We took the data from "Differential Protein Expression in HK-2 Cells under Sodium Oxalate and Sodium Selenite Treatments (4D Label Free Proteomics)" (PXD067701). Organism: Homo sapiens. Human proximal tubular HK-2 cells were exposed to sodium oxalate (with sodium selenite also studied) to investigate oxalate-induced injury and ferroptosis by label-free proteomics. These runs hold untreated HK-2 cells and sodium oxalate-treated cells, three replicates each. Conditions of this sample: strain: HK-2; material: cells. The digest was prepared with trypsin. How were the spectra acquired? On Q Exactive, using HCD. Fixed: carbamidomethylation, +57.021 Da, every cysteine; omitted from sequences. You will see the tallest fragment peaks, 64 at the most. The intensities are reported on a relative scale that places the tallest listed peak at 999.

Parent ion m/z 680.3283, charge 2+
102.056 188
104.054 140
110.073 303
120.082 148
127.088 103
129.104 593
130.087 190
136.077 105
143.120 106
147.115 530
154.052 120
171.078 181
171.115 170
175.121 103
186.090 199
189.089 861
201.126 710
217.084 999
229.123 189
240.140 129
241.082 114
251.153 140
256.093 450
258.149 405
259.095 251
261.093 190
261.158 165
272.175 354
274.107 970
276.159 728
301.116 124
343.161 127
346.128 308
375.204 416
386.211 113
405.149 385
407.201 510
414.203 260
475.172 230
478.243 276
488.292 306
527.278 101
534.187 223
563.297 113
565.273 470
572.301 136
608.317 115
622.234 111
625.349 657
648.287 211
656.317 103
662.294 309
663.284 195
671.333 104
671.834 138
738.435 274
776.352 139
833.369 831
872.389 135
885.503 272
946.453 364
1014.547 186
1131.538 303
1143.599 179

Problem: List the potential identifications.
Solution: DIGGALGQSCEPR (prob. 99%)

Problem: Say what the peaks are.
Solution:
immonium E: 102.056
y1: 175.121
GGA internal: 186.090
a2: 201.126
b2: 229.123
a3: 258.149
y2: 272.175
b4: 343.161
b5: 414.203
b6: 527.278
y5: 648.287
precursor-H2O++: 671.333
precursor-H2O++ M+1: 671.834
y6: 776.352
y7: 833.369
y8: 946.453
y11: 1131.538

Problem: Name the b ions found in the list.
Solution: b2, b4, b5 and b6.

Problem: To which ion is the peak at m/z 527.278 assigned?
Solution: m/z 527.278 is labelled b6, which refers to the first 6 residues (DIGGAL), charge 1+.